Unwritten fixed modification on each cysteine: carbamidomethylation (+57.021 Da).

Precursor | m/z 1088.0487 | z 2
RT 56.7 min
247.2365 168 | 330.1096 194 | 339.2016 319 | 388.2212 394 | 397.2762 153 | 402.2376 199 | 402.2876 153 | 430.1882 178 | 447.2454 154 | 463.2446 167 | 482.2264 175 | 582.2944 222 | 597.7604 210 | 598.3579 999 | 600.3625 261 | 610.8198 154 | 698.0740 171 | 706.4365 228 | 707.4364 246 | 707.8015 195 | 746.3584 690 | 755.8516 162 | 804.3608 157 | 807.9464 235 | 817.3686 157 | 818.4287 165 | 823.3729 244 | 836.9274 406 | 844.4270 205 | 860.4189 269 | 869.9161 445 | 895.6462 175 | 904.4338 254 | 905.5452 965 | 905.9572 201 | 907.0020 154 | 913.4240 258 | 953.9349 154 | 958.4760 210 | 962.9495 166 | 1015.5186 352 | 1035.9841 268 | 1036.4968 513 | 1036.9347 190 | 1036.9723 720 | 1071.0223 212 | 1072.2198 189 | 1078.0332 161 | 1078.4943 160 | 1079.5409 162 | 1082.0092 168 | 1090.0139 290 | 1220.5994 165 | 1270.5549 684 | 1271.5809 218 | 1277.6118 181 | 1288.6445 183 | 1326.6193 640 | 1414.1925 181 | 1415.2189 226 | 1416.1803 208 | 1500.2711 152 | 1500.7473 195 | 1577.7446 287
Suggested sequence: VDENDTRPDVEPPLPLQIQ, toss-up
Measured neutral mass: 2174.083 Da
Peak assignments: 339.2016: internal-PLQ; 388.2212: y3; 598.3579: y5; 905.5452: y8; 958.4760: b17^2; 1079.5409: p-17^2; 1270.5549: b11; 1577.7446: b14

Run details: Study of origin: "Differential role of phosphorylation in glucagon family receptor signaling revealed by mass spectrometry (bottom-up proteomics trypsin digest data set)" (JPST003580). The specimen is from Homo sapiens. Conditions of this sample: strain: FreeStyle 293-F; material: cells; treatment: glucagon (1-29); dose: 1 µM; time: 10 min. Protein digestion was performed with trypsin.